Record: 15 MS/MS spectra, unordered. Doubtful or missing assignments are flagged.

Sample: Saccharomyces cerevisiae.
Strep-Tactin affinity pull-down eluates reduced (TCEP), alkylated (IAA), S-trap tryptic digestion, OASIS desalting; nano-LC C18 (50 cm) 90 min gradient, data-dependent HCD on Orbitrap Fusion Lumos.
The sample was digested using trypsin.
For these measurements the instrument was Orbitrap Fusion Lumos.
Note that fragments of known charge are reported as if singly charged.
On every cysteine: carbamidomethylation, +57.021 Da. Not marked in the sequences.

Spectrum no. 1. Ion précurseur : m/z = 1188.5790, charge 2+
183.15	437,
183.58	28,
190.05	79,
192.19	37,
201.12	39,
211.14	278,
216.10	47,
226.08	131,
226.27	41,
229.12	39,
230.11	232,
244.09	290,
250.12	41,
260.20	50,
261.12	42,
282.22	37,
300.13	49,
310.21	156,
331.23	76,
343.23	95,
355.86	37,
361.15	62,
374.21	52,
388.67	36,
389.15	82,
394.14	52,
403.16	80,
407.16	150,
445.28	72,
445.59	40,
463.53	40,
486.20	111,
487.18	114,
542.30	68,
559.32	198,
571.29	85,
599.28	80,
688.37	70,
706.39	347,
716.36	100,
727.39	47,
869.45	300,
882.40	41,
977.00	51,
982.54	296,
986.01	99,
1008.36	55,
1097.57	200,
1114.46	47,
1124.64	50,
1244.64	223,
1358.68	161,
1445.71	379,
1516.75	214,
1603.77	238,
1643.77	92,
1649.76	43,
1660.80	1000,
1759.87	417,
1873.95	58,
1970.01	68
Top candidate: ENYPIVGSASNFDLYFNNAIK [0.99]
Error: +0.0 ppm; Species: Saccharomyces cerevisiae; Order not shown by the fragments: E1-N2, P4-I5, I20-K21
Ions assigned: 183.15: PI-CO internal; 201.12: DL-CO internal; 211.14: PI internal; 216.10: a2; 226.08: b2-H2O; 229.12: DL internal; 244.09: b2; 260.20: y2; 261.12: YP internal; 300.13: NNA internal; 310.21: PIV internal; 331.23: y3; 374.21: YPI internal; 389.15: b3-H2O; 407.16: b3; 445.28: y4; 486.20: b4-H2O; 487.18: b4-NH3; 542.30: y5-NH3; 559.32: y5; 599.28: b5-H2O; 688.37: a6; 706.39: y6; 716.36: b6; 869.45: y7; 977.00: y18-NH3^2+; 982.54: y8; 1097.57: y9; 1244.64: y10; 1358.68: y11; 1445.71: y12; 1516.75: y13; 1603.77: y14; 1643.77: y15-NH3; 1660.80: y15; 1759.87: y16; 1970.01: y18

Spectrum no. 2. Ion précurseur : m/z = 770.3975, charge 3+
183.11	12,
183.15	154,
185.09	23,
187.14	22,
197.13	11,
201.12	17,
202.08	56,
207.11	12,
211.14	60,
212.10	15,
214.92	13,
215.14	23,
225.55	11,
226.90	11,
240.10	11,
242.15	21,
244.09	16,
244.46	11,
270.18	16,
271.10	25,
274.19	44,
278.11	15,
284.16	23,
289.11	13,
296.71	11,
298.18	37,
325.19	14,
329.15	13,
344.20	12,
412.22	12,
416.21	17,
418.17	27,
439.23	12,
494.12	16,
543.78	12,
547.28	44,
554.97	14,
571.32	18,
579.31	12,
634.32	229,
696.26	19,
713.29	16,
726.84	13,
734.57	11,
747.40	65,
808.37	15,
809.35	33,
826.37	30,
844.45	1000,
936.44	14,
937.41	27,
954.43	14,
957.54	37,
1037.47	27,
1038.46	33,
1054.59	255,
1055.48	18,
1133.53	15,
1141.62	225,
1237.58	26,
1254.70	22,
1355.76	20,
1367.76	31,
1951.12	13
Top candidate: SNSFYNLQTISPIPISGSEVR [0.99]
Error: +0.3 ppm; Species: Saccharomyces cerevisiae; Order not shown by the fragments: S1-N2, F4-N6, G17-E19, V20-R21
Ions assigned: 183.11: IS-H2O internal; 183.15: PI-CO internal; 185.09: SP internal; 187.14: TI-CO internal; 197.13: TI-H2O internal; 201.12: IS internal; 202.08: b2; 211.14: PI internal; 215.14: TI internal; 242.15: LQ internal; 271.10: b3-H2O; 274.19: y2; 278.11: YN internal; 289.11: b3; 298.18: ISP internal; 418.17: b4-H2O; 547.28: y5; 571.32: y11^2+; 634.32: y6; 696.26: b6-NH3; 713.29: b6; 747.40: y7; 808.37: b7-H2O; 809.35: b7-NH3; 826.37: b7; 844.45: y8; 937.41: b8-NH3; 954.43: b8; 957.54: y9; 1037.47: b9-H2O; 1038.46: b9-NH3; 1054.59: y10; 1055.48: b9; 1141.62: y11; 1237.58: b11-H2O; 1254.70: y12; 1355.76: y13

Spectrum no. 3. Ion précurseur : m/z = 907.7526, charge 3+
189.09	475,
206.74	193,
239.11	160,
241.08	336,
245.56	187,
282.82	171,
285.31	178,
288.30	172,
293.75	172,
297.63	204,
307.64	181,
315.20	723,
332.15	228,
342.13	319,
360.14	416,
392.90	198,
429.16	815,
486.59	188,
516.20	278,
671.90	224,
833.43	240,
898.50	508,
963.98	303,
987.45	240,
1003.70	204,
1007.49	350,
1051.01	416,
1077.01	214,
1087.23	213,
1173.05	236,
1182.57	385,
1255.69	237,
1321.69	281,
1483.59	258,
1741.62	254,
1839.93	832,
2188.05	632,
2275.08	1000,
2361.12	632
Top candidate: (ac)-TDTSSSSSSSSASSVSAHQPTQEKPAK [0.90]
Error: -0.5 ppm; Species: Saccharomyces cerevisiae; Order not shown by the fragments: T1-T3, A12-V15, S16-Q19, P20-K24, P25-K27
Ions assigned: 189.09: TS internal; 241.08: b2-H2O; 315.20: y3; 332.15: a3; 342.13: b3-H2O; 360.14: b3; 429.16: b4-H2O; 516.20: b5-H2O; 833.43: y16^2+; 898.50: y8; 963.98: y19^2+; 1051.01: y21^2+; 1173.05: y24-NH3^2+; 1321.69: y12; 1839.93: y18; 2188.05: y22; 2275.08: y23

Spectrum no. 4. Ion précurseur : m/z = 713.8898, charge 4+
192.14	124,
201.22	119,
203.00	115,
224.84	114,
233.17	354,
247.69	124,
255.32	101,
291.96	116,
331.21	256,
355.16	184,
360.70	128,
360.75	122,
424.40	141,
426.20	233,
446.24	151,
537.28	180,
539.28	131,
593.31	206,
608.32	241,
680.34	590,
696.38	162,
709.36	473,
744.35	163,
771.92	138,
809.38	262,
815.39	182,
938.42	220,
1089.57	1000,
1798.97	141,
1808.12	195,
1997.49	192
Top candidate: FLPAADALLEM(ox)IVLHLPSPVTAQAYR [0.60]
Ions assigned: 233.17: a2; 355.16: PAAD internal; 426.20: PAADA internal; 537.28: y4; 539.28: PAADAL internal; 593.31: y11-NH3^2+; 608.32: y5; 709.36: y6; 1089.57: y10

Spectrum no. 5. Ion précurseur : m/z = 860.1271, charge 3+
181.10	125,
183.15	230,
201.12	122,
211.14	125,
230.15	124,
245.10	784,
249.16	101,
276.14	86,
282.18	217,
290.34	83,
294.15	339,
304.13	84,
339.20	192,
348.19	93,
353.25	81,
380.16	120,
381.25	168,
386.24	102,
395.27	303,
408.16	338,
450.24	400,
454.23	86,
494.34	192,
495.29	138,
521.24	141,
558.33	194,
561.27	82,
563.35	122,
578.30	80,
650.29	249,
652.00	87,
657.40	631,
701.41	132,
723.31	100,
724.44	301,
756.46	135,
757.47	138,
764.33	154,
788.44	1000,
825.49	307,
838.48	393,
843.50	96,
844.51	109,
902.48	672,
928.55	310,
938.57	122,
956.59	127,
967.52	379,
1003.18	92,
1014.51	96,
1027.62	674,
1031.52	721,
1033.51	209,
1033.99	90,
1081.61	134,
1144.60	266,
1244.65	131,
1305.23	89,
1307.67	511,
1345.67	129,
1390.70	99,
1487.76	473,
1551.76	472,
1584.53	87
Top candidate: VPIALYVSLAPM(ox)YLENPLQGVM(ox)K [0.99]
Error: +0.3 ppm; Species: Saccharomyces cerevisiae; Order not shown by the fragments: V1-A4, P11-M12, P17-L18, G20-V21, M22-K23
Ions assigned: 183.15: PI-CO internal; 201.12: SL internal; 211.14: PI internal; 230.15: y2-CH4SO; 245.10: PM(ox) internal; 276.14: y2-H2O; 282.18: PIA internal; 294.15: y2; 304.13: GVM(ox) internal; 339.20: PLQ internal; 348.19: ALY internal; 353.25: a4; 381.25: b4; 386.24: y4-CH4SO; 395.27: PIAL internal; 408.16: PM(ox)Y internal; 450.24: y4; 454.23: LENP internal; 494.34: b5; 495.29: PLQGV internal; 521.24: PM(ox)YL internal; 558.33: PIALY internal; 561.27: y5-NH3; 578.30: y5; 650.29: PM(ox)YLE internal; 657.40: b6; 724.44: y7-CH4SO; 756.46: b7; 764.33: PM(ox)YLEN internal; 788.44: y7; 825.49: b8-H2O; 838.48: y8-CH4SO; 843.50: b8; 902.48: y8; 938.57: b9-H2O; 956.59: b9; 967.52: y9-CH4SO; 1027.62: b10; 1031.52: y9; 1144.60: y10; 1307.67: y11; 1390.70: y12-CH4SO; 1487.76: y13-CH4SO; 1551.76: y13

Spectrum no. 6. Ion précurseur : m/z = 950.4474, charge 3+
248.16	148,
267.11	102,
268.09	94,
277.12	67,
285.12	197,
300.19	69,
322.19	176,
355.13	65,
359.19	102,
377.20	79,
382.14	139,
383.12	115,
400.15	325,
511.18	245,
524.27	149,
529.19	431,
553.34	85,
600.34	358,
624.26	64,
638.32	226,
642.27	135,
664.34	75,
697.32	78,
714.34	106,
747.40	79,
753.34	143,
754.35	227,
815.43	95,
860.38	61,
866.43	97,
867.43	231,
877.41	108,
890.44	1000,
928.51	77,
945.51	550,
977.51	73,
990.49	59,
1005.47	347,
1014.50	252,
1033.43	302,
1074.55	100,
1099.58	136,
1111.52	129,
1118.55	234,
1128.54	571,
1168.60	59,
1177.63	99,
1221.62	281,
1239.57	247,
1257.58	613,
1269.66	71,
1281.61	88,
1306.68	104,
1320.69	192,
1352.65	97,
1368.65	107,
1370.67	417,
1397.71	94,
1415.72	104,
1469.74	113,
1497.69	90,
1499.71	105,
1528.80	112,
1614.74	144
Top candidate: QENVSGVYLSQFESYIDPEINDFR [0.90]
Error: +0.4 ppm; Species: Saccharomyces cerevisiae; Order not shown by the fragments: Q1-V7, S10-F12, P18-E19, I20-D22, F23-R24
Ions assigned: 322.19: y2; 355.13: b3-NH3; 664.34: y5; 697.32: b7-NH3; 714.34: b7; 860.38: b8-NH3; 877.41: b8; 890.44: y7; 990.49: b9; 1005.47: y8; 1118.55: y9; 1281.61: y10; 1352.65: b12; 1368.65: y11; 1497.69: y12

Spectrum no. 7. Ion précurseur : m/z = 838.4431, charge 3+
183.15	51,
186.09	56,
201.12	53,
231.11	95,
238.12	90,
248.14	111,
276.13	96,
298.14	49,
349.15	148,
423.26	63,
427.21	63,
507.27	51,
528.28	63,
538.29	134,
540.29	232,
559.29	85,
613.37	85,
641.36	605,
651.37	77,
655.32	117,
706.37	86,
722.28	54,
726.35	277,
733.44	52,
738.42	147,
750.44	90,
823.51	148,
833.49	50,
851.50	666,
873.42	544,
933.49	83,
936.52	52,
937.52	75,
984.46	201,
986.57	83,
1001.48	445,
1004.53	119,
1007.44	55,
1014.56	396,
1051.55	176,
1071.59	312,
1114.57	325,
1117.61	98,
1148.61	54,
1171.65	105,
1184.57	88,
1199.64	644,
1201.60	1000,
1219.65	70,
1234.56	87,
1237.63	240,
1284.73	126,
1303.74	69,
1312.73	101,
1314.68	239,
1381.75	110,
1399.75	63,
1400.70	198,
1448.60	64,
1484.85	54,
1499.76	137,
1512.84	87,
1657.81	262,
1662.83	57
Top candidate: ERELLPIYGQISLQFADLHDR [0.99]
Error: +0.0 ppm; Species: Saccharomyces cerevisiae; Order not shown by the fragments: E1-L4, H19-R21
Ions assigned: 186.09: GQ internal; 201.12: IS internal; 248.14: QF-CO internal; 276.13: QF internal; 349.15: YGQ internal; 427.21: y3; 528.28: b4; 540.29: y4; 559.29: PIYGQ internal; 613.37: a5; 641.36: b5; 655.32: y5; 726.35: y6; 738.42: b6; 823.51: a7; 833.49: b7-H2O; 851.50: b7; 873.42: y7; 984.46: y8-NH3; 986.57: a8; 1001.48: y8; 1014.56: b8; 1071.59: b9; 1114.57: y9; 1171.65: a10; 1184.57: y10-NH3; 1199.64: b10; 1201.60: y10; 1284.73: a11; 1312.73: b11; 1314.68: y11; 1381.75: b12-H2O; 1484.85: a13; 1499.76: y13; 1512.84: b13; 1662.83: y14

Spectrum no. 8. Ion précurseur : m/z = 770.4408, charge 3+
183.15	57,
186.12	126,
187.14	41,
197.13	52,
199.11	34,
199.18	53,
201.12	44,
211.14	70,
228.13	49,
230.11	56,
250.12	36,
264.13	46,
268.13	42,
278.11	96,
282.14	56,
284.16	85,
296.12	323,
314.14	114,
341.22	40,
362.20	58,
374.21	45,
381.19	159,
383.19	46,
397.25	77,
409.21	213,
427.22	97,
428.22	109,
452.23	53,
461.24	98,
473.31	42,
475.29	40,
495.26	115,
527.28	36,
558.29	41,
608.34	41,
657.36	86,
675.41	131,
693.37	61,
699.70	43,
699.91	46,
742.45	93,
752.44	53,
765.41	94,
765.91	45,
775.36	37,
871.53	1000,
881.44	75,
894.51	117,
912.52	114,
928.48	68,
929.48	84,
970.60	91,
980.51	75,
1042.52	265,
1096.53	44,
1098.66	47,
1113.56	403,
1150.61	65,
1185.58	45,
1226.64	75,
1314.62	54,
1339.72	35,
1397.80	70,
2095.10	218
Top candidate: QGVNLISSLPTTQVPVSILTNK [0.90]
Error: +0.2 ppm; Species: Saccharomyces cerevisiae; Order not shown by the fragments: Q1-L9, P10-T12, P15-V16, S17-I18, T20-K22
Ions assigned: 268.13: b3-NH3; 284.16: PVS internal; 341.22: NLI internal; 362.20: y3; 381.19: b4-H2O; 397.25: PVSI internal; 428.22: PTTQ internal; 475.29: y4; 495.26: b5-NH3; 527.28: PTTQV internal; 608.34: b6-NH3; 675.41: y6; 871.53: y8; 894.51: b9-H2O; 912.52: b9; 970.60: y9; 1098.66: y10; 1339.72: b13; 1397.80: y13

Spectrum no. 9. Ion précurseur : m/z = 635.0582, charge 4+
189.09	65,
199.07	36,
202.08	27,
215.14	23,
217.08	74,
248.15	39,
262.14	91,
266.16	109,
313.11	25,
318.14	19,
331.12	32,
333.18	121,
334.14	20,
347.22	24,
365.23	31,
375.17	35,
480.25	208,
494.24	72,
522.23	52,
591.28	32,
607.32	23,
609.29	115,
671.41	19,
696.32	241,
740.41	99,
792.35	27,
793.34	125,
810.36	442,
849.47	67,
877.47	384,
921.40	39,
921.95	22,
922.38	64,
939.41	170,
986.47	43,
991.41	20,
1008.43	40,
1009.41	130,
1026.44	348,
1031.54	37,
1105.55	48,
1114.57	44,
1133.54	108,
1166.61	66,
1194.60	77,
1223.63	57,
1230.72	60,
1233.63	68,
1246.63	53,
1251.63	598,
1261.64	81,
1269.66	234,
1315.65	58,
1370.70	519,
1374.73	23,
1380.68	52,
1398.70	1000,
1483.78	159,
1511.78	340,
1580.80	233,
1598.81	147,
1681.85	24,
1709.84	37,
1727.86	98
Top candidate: HKVDFIHPGYGFLSENSEFADK [0.99]
Error: +0.6 ppm; Species: Saccharomyces cerevisiae; Order not shown by the fragments: H1-K2, D4-I6, P8-G9, D21-K22
Ions assigned: 189.09: SE-CO internal; 199.07: SE-H2O internal; 202.08: NS internal; 217.08: SE internal; 248.15: b2-H2O; 262.14: y2; 266.16: b2; 313.11: SEN-H2O internal; 318.14: PGY internal; 331.12: SEN internal; 333.18: y3; 334.14: FAD internal; 347.22: b3-H2O; 365.23: b3; 375.17: PGYG internal; 480.25: y4; 522.23: PGYGF internal; 591.28: y5-H2O; 609.29: y5; 696.32: y6; 740.41: b6; 792.35: y7-H2O; 793.34: y7-NH3; 810.36: y7; 849.47: a7; 877.47: b7; 921.40: y8-H2O; 922.38: y8-NH3; 939.41: y8; 1008.43: y9-H2O; 1009.41: y9-NH3; 1026.44: y9; 1031.54: b9; 1166.61: a10; 1194.60: b10; 1223.63: a11; 1251.63: b11; 1370.70: a12; 1380.68: b12-H2O; 1398.70: b12; 1483.78: a13; 1511.78: b13; 1580.80: b14-H2O; 1598.81: b14; 1709.84: b15-H2O; 1727.86: b15

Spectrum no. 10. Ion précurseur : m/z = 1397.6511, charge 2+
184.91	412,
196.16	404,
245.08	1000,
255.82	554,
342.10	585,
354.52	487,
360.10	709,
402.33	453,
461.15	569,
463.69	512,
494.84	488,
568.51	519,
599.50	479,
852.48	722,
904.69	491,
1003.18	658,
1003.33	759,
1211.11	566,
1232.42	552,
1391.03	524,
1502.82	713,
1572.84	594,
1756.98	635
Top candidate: DIVADKPILGFNAFAALESEDEDDEA [0.60]
Ions assigned: 852.48: b8; 1572.84: b15; 1756.98: b17

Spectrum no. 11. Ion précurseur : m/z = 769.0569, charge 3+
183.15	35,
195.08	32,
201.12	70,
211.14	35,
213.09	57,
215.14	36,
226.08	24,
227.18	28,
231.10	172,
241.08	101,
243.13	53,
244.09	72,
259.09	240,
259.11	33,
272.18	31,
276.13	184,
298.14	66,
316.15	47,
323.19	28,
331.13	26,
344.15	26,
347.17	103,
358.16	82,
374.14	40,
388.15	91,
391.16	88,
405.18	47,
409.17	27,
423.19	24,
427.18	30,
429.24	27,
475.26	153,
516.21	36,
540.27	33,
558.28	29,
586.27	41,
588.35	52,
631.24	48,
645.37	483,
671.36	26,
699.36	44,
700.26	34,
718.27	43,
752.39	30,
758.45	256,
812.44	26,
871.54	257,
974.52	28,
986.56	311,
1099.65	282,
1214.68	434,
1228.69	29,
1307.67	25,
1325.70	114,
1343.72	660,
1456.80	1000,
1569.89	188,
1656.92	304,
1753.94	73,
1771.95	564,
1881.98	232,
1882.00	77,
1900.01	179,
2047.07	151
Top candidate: EEFQDSILEDLDLLGIKGDR [0.99]
Error: +0.2 ppm; Species: Saccharomyces cerevisiae; Order not shown by the fragments: G18-R20
Ions assigned: 201.12: SI internal; 215.14: LE-CO internal; 227.18: IL internal; 231.10: a2; 241.08: b2-H2O; 243.13: LE internal; 244.09: QD internal; 259.09: b2; 276.13: FQ internal; 298.14: DSI-H2O internal; 316.15: DSI internal; 323.19: y6^2+; 331.13: QDS internal; 344.15: DLD internal; 347.17: y3; 358.16: LED internal; 388.15: b3-H2O; 391.16: FQD internal; 405.18: EFQ internal; 429.24: DSIL internal; 475.26: y4; 516.21: b4-H2O; 588.35: y5; 631.24: b5-H2O; 645.37: y6; 718.27: b6-H2O; 758.45: y7; 871.54: y8; 986.56: y9; 1099.65: y10; 1214.68: y11; 1325.70: y12-H2O; 1343.72: y12; 1456.80: y13; 1569.89: y14; 1656.92: y15; 1753.94: y16-H2O; 1771.95: y16; 1882.00: y17-H2O; 1900.01: y17; 2047.07: y18

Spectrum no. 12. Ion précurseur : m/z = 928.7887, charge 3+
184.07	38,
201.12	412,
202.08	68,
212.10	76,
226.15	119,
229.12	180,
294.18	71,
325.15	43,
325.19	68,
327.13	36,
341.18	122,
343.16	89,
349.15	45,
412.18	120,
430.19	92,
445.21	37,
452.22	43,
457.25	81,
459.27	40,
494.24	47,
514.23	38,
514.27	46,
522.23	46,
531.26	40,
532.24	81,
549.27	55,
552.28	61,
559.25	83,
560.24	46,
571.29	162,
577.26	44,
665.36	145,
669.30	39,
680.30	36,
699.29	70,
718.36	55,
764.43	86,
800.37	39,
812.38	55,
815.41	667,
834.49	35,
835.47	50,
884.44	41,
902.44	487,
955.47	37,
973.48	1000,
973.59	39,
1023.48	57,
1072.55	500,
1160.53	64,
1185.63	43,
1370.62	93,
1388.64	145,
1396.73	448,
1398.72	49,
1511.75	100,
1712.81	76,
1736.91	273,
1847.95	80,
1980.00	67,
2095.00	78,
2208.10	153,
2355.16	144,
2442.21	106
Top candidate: DLNSFLDDQPKDPNLVASPFGGYFK [0.99]
Error: +0.0 ppm; Species: Saccharomyces cerevisiae; Order not shown by the fragments: D1-L2, L6-D7, D8-Q9, P10-K11, P13-N14, F24-K25
Ions assigned: 184.07: NS-H2O internal; 201.12: a2; 202.08: NS internal; 212.10: PN internal; 226.15: PK internal; 229.12: b2; 294.18: y2; 325.15: b3-H2O; 325.19: PNL internal; 327.13: DPN internal; 341.18: PKD internal; 343.16: b3; 349.15: NSF internal; 412.18: b4-H2O; 430.19: b4; 457.25: y3; 514.27: y4; 522.23: PFGGY internal; 549.27: a5; 552.28: PKDPN internal; 559.25: b5-H2O; 560.24: b5-NH3; 571.29: y5; 577.26: b5; 665.36: PKDPNL internal; 669.30: PFGGYF internal; 718.36: y6; 800.37: b14^2+; 815.41: y7; 884.44: y8-H2O; 902.44: y8; 955.47: y9-H2O; 973.48: y9; 1072.55: y10; 1185.63: y11; 1370.62: b12-H2O; 1388.64: b12; 1396.73: y13; 1511.75: y14; 1712.81: b15; 1736.91: y16; 1847.95: y17-NH3; 1980.00: y18; 2208.10: y20; 2355.16: y21; 2442.21: y22

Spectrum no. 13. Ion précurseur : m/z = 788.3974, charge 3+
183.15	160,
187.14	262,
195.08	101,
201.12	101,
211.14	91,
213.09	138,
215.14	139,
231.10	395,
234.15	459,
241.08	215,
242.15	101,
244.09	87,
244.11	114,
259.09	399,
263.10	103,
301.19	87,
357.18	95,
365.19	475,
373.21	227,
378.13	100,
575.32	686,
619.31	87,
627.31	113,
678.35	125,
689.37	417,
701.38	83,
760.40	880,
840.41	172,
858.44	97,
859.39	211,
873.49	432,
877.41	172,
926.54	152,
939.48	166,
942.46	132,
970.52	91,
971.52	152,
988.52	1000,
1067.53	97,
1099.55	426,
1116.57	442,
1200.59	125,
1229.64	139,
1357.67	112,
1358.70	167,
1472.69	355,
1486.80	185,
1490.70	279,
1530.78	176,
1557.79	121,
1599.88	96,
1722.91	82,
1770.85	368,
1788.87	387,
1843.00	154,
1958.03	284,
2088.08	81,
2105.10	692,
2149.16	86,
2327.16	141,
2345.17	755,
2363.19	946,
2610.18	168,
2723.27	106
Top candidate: EEFDDKLKELQDIANPIMSK [0.99]
Error: -1.0 ppm; Species: Saccharomyces cerevisiae; Order not shown by the fragments: D5-K6, E9-L10, P16-I17, S19-K20
Ions assigned: 183.15: PI-CO internal; 211.14: PI internal; 231.10: a2; 234.15: y2; 241.08: b2-H2O; 242.15: LQ internal; 244.09: QD internal; 259.09: b2; 263.10: FD internal; 357.18: LQD internal; 365.19: y3; 378.13: FDD internal; 575.32: y5; 689.37: y6; 760.40: y7; 859.39: b7-H2O; 873.49: y8; 988.52: y9; 1099.55: y10-NH3; 1116.57: y10; 1357.67: b11-H2O; 1358.70: y12; 1472.69: b12-H2O; 1486.80: y13; 1490.70: b12; 1599.88: y14; 1770.85: b15-H2O; 1788.87: b15; 1843.00: y16; 1958.03: y17; 2088.08: y18-NH3; 2105.10: y18; 2363.19: prec

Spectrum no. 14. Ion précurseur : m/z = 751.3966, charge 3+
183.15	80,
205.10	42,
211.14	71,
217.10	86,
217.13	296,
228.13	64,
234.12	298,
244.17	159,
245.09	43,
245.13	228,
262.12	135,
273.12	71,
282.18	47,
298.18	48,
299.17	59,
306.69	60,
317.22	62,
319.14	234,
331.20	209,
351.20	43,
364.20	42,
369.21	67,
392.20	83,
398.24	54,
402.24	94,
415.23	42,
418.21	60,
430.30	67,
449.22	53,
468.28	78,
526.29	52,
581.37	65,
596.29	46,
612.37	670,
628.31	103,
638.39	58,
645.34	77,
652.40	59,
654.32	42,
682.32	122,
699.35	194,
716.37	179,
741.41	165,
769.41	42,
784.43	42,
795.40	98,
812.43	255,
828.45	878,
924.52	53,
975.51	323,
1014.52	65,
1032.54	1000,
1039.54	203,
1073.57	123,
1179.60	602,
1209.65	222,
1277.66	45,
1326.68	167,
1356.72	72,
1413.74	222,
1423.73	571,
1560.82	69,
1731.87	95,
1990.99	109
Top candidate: NGFVNLALPFFGFSEPIASPK [0.95]
Error: +0.1 ppm; Species: Saccharomyces cerevisiae; Order not shown by the fragments: N1-F3, N5-L6, P16-I17, P20-K21
Ions assigned: 183.15: LP-CO internal; 205.10: GF internal; 211.14: LP internal; 217.13: PF-CO internal; 228.13: NL internal; 244.17: y2; 245.13: PF internal; 282.18: ALP internal; 298.18: y6-NH3^2+; 299.17: NLA internal; 306.69: y6^2+; 319.14: b3; 331.20: y3; 369.21: PIAS internal; 392.20: PFF internal; 398.24: VNLA internal; 402.24: y4; 418.21: b4; 449.22: PFFG internal; 596.29: PFFGF internal; 612.37: y6; 628.31: b6-NH3; 645.34: b6; 699.35: b7-NH3; 716.37: b7; 741.41: y7; 812.43: b8-NH3; 828.45: y8; 975.51: y9; 1014.52: y10-H2O; 1032.54: y10; 1073.57: b10; 1179.60: y11; 1326.68: y12; 1423.73: y13

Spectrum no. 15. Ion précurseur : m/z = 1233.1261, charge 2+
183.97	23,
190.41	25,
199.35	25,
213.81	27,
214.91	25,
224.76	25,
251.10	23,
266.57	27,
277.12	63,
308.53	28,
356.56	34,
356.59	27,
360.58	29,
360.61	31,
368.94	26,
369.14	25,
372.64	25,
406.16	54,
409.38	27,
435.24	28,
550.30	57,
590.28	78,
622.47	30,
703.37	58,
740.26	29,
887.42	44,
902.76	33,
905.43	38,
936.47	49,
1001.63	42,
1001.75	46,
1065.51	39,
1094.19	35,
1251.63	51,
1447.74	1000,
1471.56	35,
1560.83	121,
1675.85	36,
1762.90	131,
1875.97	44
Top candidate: AIFEELSDIPVSVELASDFLDR [0.90]
Error: +0.1 ppm; Species: Saccharomyces cerevisiae; Order not shown by the fragments: A1-E5, P10-V11, S12-V13, L15-D18, F19-R22
Ions assigned: 277.12: FE internal; 406.16: FEE internal; 550.30: y4; 590.28: b5; 703.37: b6; 887.42: b8-H2O; 905.43: b8; 936.47: y8; 1065.51: y9; 1251.63: y11; 1447.74: y13; 1560.83: y14; 1675.85: y15; 1762.90: y16; 1875.97: y17